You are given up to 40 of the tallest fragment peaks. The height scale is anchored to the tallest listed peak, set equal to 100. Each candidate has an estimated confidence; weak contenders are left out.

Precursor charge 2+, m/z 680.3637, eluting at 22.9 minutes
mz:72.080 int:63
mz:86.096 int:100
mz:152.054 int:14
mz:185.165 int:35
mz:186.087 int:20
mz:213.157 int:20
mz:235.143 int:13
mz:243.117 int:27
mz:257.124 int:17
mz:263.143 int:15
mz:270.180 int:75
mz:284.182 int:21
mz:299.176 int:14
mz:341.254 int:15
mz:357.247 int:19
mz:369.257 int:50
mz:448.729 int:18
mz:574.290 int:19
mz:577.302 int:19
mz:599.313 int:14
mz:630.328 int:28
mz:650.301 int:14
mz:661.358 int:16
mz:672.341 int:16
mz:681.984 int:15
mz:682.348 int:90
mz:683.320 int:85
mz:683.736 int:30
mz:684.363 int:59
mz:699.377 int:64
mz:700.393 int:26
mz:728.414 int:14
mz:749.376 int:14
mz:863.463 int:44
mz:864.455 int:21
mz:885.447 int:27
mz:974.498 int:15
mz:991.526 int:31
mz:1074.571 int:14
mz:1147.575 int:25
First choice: no reliable match

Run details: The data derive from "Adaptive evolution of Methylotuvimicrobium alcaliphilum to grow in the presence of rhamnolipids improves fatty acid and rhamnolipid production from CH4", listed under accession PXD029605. The sample was sourced from Methylotuvimicrobium alcaliphilum 20Z. The study asks how a Methylotuvimicrobium alcaliphilum strain adapted by laboratory evolution to tolerate rhamnolipids differs from its parent when grown on methane without rhamnolipids. The wild-type and adapted (DASS) strains were grown in triplicate in Pi medium under methane–air, and cells were harvested at 24 and 48 h for whole-proteome analysis. Proteomic results were combined with metabolite and fatty acid measurements. Experimental condition: material: cells; medium: Pi medium with methane. Proteins were digested with trypsin. Tandem mass spectra were obtained on 6550 iFunnel Q-TOF LC/MS.